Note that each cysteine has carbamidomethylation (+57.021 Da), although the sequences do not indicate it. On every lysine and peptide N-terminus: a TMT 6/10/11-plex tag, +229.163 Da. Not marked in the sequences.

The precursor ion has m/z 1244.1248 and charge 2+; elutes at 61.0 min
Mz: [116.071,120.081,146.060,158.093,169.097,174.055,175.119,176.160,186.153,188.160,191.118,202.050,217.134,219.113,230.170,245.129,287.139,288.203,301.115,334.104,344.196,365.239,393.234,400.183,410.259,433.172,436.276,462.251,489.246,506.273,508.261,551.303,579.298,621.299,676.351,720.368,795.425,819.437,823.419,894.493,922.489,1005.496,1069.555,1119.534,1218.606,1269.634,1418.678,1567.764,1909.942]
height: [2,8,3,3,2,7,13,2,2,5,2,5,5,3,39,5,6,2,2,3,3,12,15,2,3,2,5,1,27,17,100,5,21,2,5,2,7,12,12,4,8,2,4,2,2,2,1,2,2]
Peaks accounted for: 120.081 Imm-F | 158.093 y1-NH3+ | 169.097 int AP | 175.119 y1+ | 191.118 int FA-CO | 217.134 int PF-CO | 219.113 int FA | 230.170 intact tag | 245.129 int PF | 288.203 y2+ | 301.115 int NAD | 334.104 int DW[Dioxidation] | 344.196 int PFV | 365.239 a1+ | 393.234 b1+ | 400.183 int VNAD | 433.172 int VDW[Dioxidation] | 489.246 y3-NH3+ | 506.273 y3+ | 508.261 b2+ | 551.303 a3+ | 579.298 b3+ | 621.299 y4+ | 676.351 b4+ | 720.368 y5+ | 795.425 a5+ | 819.437 y6+ | 823.419 b5+ | 894.493 a6+ | 922.489 b6+ | 1005.496 y8+ | 1069.555 b7+ | 1119.534 y9+ | 1218.606 y10+ | 1269.634 b9+ | 1418.678 y12+
Suggested sequence: YDAPFVFAEVNADVVDW[Dioxidation]IR [0.90]
Theoretical neutral mass: 2486.2321 Da
Precursor error: +1.2 ppm
Share of listed intensity explained: 89%
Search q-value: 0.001
From protein: Protein-glutamine gamma-glutamyltransferase 2 (Tgm2, P21981)
Taxon: Mus musculus

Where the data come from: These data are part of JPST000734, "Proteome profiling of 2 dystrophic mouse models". The sample analysed here came from Mus musculus. The sample: strain: C57BL/6 background; material: tibialis anterior muscle; health: mixed: healthy and Duchenne muscular dystrophy models; time: 80 weeks of age; multiplexed genotypes: wild type, mdx, mdx52 (3 mice each); fraction: IEF fraction 07. The digestion used trypsin. The instrument was Q Exactive, and the fragmentation method was HCD.